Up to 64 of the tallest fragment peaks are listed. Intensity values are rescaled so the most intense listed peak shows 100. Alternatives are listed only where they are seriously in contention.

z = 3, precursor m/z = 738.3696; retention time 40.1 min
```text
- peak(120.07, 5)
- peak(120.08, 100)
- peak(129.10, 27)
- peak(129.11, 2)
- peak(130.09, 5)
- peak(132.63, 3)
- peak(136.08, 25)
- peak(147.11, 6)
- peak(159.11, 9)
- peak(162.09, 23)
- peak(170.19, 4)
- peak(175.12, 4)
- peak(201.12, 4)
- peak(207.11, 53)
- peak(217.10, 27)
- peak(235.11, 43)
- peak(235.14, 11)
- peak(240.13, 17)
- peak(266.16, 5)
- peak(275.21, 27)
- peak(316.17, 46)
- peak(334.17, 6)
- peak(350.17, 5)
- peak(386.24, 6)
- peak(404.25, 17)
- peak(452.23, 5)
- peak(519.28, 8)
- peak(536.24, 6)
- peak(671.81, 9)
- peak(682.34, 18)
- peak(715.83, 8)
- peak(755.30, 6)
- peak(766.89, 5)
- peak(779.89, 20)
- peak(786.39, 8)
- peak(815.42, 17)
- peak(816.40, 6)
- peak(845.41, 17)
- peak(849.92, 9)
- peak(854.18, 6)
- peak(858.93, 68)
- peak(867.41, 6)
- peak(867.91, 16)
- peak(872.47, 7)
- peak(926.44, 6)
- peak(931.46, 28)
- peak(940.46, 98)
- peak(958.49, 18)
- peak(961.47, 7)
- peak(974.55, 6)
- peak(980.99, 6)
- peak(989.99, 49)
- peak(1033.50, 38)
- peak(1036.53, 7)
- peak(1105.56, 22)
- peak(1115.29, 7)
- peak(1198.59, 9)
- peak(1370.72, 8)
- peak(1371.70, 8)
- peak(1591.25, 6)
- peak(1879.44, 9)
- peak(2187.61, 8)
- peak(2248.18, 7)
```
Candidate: FSVYSASTHKFLYYDEKK, probability 0.99
Mods: none
Formula: C105H149N23O30
Monoisotopic mass: 2212.0841 Da
Explained intensity: 77%
Cleavages seen: 15 of 17
Protein match: Hypoxia-inducible factor 1-alpha inhibitor (HIF1AN, Q9NWT6)
Protein positions: 90-107
Protein's organism: Homo sapiens
Annotation:
147.11  y1
275.21  y2
404.25  y3
519.28  y4
682.34  y5
845.41  y6
958.49  y7
1105.56  y8
1370.72  y10
779.89  y12²⁺
815.42  y13²⁺
858.93  y14²⁺
940.46  y15²⁺
989.99  y16²⁺
1033.50  y17²⁺
235.11  b2
334.17  b3
129.10  y1-H2O
130.09  y1-NH3
386.24  y3-H2O
849.92  y14-H2O²⁺
931.46  y15-H2O²⁺
980.99  y16-H2O²⁺
217.10  b2-H2O
316.17  b3-H2O
207.11  a2
266.16  HK internal
350.17  SVY internal
536.24  YDEK internal
120.08  imm(F)
136.08  imm(Y)

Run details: Species: Homo sapiens. Fragmented by HCD.